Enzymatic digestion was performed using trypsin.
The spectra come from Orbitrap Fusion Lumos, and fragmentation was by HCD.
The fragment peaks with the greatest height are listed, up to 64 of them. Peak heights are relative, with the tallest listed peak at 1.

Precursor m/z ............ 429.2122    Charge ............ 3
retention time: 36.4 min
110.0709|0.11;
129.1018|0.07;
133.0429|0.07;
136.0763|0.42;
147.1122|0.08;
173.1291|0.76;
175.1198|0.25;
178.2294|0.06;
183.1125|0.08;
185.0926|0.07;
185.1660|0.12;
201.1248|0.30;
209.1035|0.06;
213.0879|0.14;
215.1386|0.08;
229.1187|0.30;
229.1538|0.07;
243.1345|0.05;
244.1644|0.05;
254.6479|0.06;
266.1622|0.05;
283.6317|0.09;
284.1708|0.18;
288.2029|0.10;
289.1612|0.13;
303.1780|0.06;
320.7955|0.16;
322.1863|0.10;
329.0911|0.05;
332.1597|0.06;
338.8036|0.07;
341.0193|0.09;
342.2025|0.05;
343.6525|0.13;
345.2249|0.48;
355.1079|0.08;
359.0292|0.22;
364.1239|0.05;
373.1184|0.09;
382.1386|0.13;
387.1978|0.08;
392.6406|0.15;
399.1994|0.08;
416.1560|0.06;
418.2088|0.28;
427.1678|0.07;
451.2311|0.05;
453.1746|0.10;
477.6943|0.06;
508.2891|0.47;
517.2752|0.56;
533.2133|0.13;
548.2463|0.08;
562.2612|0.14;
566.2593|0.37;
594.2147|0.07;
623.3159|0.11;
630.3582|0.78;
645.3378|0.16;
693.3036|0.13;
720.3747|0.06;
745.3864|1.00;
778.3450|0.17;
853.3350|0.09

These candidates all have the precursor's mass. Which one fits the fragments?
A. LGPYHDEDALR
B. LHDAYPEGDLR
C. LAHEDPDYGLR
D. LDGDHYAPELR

C, sequence LAHEDPDYGLR. For the b and y ions, the match counts are 2 for A, 2 for B, 13 for C and 3 for D.

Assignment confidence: 99%
Annotated peaks:
  110.0709 immonium H
  136.0763 immonium Y
  175.1198 y1
  254.6479 y4^2
  283.6317 b5^2
  288.2029 y2
  322.1863 b3
  332.1597 b6^2
  345.2249 y3
  364.1239 int HED-H2O
  382.1386 int HED
  451.2311 b4
  453.1746 int AHED
  508.2891 y4
  548.2463 b5-H2O
  566.2593 b5
  623.3159 y5
  720.3747 y6
  778.3450 b7
Further peaks fit a co-eluting peptide: SLETC(+57.02)MYDHK/3 at m/z 428.52, with y1 147.1122, b2 201.1248, y2 284.1708, y3 399.1994, y4 562.2612, y5 693.3036, y6 853.3350